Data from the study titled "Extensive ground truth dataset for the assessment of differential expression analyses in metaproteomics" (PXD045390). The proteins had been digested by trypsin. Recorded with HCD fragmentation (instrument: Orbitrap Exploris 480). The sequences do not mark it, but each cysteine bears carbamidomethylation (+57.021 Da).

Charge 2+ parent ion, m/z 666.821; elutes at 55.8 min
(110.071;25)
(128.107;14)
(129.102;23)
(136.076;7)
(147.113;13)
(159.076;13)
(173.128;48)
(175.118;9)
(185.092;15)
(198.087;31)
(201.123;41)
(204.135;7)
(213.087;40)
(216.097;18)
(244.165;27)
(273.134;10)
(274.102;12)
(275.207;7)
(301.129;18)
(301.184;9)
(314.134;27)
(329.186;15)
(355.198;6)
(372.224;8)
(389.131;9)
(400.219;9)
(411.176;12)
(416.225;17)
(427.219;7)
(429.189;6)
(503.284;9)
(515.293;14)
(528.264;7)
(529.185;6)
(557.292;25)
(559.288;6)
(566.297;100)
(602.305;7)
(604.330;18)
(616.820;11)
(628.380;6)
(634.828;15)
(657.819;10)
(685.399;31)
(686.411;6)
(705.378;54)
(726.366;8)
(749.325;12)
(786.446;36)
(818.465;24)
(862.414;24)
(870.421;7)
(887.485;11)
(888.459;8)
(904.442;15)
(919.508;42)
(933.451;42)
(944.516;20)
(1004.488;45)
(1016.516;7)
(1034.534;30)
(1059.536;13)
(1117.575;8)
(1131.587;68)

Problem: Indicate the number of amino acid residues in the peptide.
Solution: 14 residues in total.

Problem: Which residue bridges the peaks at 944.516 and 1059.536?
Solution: It works out to 115.020, which fits aspartate (D) (residue mass 115.027).

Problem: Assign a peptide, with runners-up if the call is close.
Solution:
  TGDDGTTGLVSGPR [99%]

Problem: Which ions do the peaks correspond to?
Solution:
y1+: 175.118
y4+: 416.225
y5+: 515.293
y6+: 628.380
y7+: 685.399
y8+: 786.446
y9+: 887.485
y10+: 944.516
y11+: 1059.536
b2+: 159.076
b3+: 274.102
b4+: 389.131
b6-H2O+: 529.185
p-H2O++: 657.819
Looks chimeric with: VTPDTLTTGTTPK (2+), giving y1+ 147.113, b2+ 201.123, y2+ 244.165, y5+ 503.284, y6+ 604.330, y7+ 705.378, y8+ 818.465, y9+ 919.508, y10+ 1034.534, y11+ 1131.587